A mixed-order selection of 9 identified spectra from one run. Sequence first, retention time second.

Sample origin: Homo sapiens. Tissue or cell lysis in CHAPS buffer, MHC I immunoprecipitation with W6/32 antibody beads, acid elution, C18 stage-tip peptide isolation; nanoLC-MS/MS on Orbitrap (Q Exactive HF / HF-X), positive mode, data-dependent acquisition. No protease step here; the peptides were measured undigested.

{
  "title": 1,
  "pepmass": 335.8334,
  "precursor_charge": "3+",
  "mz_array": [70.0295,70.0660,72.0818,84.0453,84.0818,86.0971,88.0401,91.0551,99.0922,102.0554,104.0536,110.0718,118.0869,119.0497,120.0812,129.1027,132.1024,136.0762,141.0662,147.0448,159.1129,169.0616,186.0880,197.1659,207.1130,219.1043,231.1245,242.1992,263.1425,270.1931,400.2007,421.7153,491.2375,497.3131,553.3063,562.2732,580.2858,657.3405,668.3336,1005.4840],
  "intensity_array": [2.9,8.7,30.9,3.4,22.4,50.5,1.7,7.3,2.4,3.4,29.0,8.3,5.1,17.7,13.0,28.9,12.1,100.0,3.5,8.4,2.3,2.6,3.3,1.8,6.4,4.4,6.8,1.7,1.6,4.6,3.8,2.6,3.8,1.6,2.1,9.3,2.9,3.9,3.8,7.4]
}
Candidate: YANEKHML - near certain, 99%
Explained peaks: [(84.0453, "Imm-E-H2O"), (84.0818, "Imm-K-NH3"), (86.0971, "Imm-L/I"), (102.0554, "Imm-E"), (104.0536, "Imm-M"), (110.0718, "Imm-H"), (132.1024, "y1"), (136.0762, "Imm-Y"), (186.0880, "int AN"), (207.1130, "a2"), (263.1425, "y2"), (400.2007, "y3"), (421.7153, "y7++"), (657.3405, "y5"), (1005.4840, "prec")]
tR = 32.1 min

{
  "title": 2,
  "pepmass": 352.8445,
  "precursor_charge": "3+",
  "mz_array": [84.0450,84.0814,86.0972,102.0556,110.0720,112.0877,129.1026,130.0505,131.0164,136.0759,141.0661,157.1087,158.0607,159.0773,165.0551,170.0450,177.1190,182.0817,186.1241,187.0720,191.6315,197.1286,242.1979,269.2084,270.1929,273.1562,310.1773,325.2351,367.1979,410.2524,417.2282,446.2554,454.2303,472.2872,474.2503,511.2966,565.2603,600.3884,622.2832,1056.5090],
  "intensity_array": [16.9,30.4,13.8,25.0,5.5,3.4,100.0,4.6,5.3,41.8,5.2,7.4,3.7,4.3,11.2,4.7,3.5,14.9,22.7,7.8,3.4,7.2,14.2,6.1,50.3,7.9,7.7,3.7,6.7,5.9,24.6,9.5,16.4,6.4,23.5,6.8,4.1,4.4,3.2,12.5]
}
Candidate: RIM(ox)GESGKY - near certain, 99%
Explained peaks: [(84.0450, "Imm-E-H2O"), (84.0814, "Imm-K-NH3"), (86.0972, "Imm-L/I"), (102.0556, "Imm-E"), (112.0877, "Imm-R-NH3"), (136.0759, "Imm-Y"), (182.0817, "y1"), (242.1979, "a2"), (270.1929, "b2"), (273.1562, "int SGK"), (310.1773, "y2"), (367.1979, "y3"), (410.2524, "b4-CH4SO"), (417.2282, "b3"), (446.2554, "a4"), (454.2303, "y4"), (474.2503, "b4"), (565.2603, "y5-H2O"), (622.2832, "y6-H2O"), (1056.5090, "prec")]
tR = 22.1 min

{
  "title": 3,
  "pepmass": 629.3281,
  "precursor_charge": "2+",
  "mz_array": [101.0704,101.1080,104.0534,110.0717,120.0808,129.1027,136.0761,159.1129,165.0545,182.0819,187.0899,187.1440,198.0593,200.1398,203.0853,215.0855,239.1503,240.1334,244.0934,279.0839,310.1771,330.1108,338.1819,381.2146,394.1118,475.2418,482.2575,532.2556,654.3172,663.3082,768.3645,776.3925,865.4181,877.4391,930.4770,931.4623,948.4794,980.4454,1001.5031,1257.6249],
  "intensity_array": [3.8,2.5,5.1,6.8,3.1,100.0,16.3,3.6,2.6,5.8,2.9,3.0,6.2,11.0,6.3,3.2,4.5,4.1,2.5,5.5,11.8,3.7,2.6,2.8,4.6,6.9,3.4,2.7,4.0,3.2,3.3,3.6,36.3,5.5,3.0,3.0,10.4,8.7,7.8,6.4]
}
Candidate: KQYNELTAKY - near certain, 99%
Explained peaks: [(101.0704, "Imm-Q"), (101.1080, "a1"), (136.0761, "Imm-Y"), (182.0819, "y1"), (239.1503, "b2-H2O"), (240.1334, "b2-NH3"), (310.1771, "y2"), (381.2146, "y3"), (482.2575, "y4"), (663.3082, "b5"), (776.3925, "b6"), (877.4391, "b7"), (930.4770, "b8-H2O"), (931.4623, "b8-NH3"), (948.4794, "b8"), (1001.5031, "y8")]
tR = 41.7 min

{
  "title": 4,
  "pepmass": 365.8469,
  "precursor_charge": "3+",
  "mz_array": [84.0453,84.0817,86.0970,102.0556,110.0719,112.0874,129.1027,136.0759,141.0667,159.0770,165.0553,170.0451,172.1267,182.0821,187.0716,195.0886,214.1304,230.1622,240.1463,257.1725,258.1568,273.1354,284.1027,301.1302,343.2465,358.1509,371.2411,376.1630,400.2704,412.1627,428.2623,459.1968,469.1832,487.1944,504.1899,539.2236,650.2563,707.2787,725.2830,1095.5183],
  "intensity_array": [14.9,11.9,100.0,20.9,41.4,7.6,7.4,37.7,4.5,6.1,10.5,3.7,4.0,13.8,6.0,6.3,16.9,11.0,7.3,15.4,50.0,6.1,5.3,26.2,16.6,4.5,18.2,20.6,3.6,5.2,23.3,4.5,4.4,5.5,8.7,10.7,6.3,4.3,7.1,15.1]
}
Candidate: RTLGEYHGY - near certain, 99%
Explained peaks: [(84.0453, "Imm-E-H2O"), (86.0970, "Imm-L/I"), (102.0556, "Imm-E"), (110.0719, "Imm-H"), (112.0874, "Imm-R-NH3"), (136.0759, "Imm-Y"), (159.0770, "int GE-CO"), (182.0821, "y1"), (187.0716, "int GE"), (195.0886, "int HG"), (230.1622, "a2"), (240.1463, "b2-H2O"), (258.1568, "b2"), (273.1354, "int YH-CO"), (301.1302, "int YH"), (343.2465, "a3"), (358.1509, "y3-H2O"), (371.2411, "b3"), (376.1630, "y3"), (400.2704, "a4"), (428.2623, "b4"), (487.1944, "int GEYH"), (539.2236, "y4"), (650.2563, "y5-H2O"), (707.2787, "y6-H2O"), (1095.5183, "prec")]
tR = 38.3 min

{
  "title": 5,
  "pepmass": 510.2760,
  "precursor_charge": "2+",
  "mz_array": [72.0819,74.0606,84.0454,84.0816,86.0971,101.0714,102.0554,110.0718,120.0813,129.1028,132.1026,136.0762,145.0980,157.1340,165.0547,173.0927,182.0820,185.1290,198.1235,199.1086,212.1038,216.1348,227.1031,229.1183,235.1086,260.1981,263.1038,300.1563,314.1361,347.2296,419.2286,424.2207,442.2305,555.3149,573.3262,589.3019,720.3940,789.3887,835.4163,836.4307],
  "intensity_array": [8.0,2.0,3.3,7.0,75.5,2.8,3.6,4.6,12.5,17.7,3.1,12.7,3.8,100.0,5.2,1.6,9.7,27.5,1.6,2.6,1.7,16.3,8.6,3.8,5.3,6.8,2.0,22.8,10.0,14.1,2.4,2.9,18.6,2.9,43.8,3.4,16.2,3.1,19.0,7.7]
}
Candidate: AIDFPESKL - near certain, 99%
Explained peaks: [(84.0454, "Imm-E-H2O"), (84.0816, "Imm-K-NH3"), (86.0971, "Imm-L/I"), (102.0554, "Imm-E"), (120.0813, "Imm-F"), (132.1026, "y1"), (157.1340, "a2"), (185.1290, "b2"), (198.1235, "int SK-H2O"), (199.1086, "int PE-CO"), (216.1348, "int SK"), (227.1031, "int PE"), (229.1183, "int ID"), (235.1086, "int DF-CO"), (260.1981, "y2"), (263.1038, "int DF"), (300.1563, "b3"), (314.1361, "int PES"), (347.2296, "y3"), (442.2305, "int PESK"), (555.3149, "y5-H2O"), (573.3262, "y5"), (720.3940, "y6"), (835.4163, "y7")]
tR = 71.7 min

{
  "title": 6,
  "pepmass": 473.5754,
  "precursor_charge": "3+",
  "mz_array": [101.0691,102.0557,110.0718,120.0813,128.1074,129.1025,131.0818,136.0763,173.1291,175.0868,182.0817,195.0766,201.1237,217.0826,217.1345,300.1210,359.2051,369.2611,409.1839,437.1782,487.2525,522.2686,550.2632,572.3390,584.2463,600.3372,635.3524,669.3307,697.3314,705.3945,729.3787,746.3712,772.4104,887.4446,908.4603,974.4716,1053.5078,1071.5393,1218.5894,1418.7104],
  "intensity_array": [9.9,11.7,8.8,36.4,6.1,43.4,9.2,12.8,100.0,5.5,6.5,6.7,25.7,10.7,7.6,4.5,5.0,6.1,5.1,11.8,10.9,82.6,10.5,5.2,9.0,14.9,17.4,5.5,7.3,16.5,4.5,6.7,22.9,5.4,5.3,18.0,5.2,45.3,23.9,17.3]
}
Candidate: TVFPSDHIPSRY - near certain, 99%
Explained peaks: [(110.0718, "Imm-H"), (120.0813, "Imm-F"), (136.0763, "Imm-Y"), (173.1291, "a2"), (182.0817, "y1"), (201.1237, "b2"), (300.1210, "int PSD"), (437.1782, "int PSDH"), (522.2686, "y4"), (550.2632, "int PSDHI"), (635.3524, "y5"), (772.4104, "y6"), (887.4446, "y7"), (974.4716, "y8"), (1053.5078, "y9-H2O"), (1218.5894, "y10"), (1418.7104, "prec")]
tR = 60.4 min

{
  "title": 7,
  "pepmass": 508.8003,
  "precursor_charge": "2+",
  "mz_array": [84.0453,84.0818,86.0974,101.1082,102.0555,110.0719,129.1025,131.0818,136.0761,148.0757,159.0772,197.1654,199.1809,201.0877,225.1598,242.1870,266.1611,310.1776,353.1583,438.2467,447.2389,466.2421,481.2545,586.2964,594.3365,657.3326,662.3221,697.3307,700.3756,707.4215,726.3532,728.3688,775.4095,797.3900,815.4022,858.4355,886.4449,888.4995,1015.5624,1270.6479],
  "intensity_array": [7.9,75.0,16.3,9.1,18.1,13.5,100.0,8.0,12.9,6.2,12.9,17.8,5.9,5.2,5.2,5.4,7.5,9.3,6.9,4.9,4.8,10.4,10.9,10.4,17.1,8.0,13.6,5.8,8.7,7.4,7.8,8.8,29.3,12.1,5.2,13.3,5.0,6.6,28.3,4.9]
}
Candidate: KIISAGHKY - near certain, 99%
Explained peaks: [(84.0818, "Imm-K-NH3"), (86.0974, "Imm-L/I"), (101.1082, "a1"), (110.0719, "Imm-H"), (136.0761, "Imm-Y"), (225.1598, "b2-NH3"), (242.1870, "b2"), (310.1776, "y2"), (353.1583, "int SAGH"), (447.2389, "y3"), (662.3221, "y6"), (707.4215, "b7"), (775.4095, "y7"), (888.4995, "y8")]
tR = 22.7 min

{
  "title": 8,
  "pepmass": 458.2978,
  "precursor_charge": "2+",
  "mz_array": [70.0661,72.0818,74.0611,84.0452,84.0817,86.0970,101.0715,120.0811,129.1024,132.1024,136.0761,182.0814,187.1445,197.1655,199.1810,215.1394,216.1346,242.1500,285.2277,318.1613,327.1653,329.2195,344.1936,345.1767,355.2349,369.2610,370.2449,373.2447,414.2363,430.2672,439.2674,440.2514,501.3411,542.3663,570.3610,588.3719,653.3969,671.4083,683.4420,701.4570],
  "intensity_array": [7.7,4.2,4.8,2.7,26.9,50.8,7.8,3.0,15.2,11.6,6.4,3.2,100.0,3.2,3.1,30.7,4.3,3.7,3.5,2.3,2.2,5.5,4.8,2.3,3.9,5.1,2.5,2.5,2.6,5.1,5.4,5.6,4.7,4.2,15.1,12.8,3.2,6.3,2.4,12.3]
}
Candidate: TLISKQIL - near certain, 99%
Explained peaks: [(74.0611, "a1"), (84.0452, "Imm-Q-NH3"), (84.0817, "Imm-K-NH3"), (86.0970, "Imm-L/I"), (101.0715, "Imm-Q"), (132.1024, "y1"), (187.1445, "a2"), (215.1394, "b2"), (216.1346, "int SK"), (242.1500, "int QI"), (329.2195, "int ISK"), (344.1936, "int SKQ"), (355.2349, "y3-H2O"), (370.2449, "int KQI"), (373.2447, "y3"), (501.3411, "y4"), (570.3610, "y5-H2O"), (588.3719, "y5"), (653.3969, "b6-H2O"), (671.4083, "b6"), (683.4420, "y6-H2O"), (701.4570, "y6")]
tR = 67.9 min

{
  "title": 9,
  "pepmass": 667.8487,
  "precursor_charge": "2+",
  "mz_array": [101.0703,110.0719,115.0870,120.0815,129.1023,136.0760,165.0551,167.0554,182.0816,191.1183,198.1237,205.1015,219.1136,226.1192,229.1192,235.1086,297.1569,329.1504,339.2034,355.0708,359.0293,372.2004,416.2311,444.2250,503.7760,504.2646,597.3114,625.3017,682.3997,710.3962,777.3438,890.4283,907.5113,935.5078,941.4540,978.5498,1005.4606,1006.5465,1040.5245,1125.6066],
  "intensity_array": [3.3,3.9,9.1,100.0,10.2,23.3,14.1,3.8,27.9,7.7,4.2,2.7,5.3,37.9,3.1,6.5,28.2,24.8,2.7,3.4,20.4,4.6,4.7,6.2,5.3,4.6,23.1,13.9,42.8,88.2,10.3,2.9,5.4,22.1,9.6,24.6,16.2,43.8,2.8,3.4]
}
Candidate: RQSPQLPQAFY - near certain, 99%
Explained peaks: [(101.0703, "Imm-Q"), (120.0815, "Imm-F"), (136.0760, "Imm-Y"), (182.0816, "y1"), (191.1183, "int AF-CO"), (198.1237, "int PQ-CO"), (219.1136, "int AF"), (226.1192, "int PQ"), (297.1569, "int PQA"), (329.1504, "y2"), (339.2034, "int PQL"), (372.2004, "b3"), (444.2250, "int PQAF"), (503.7760, "b9++"), (597.3114, "b5"), (625.3017, "y5"), (682.3997, "a6"), (710.3962, "b6"), (907.5113, "a8"), (935.5078, "b8"), (978.5498, "a9"), (1006.5465, "b9")]
tR = 70.8 min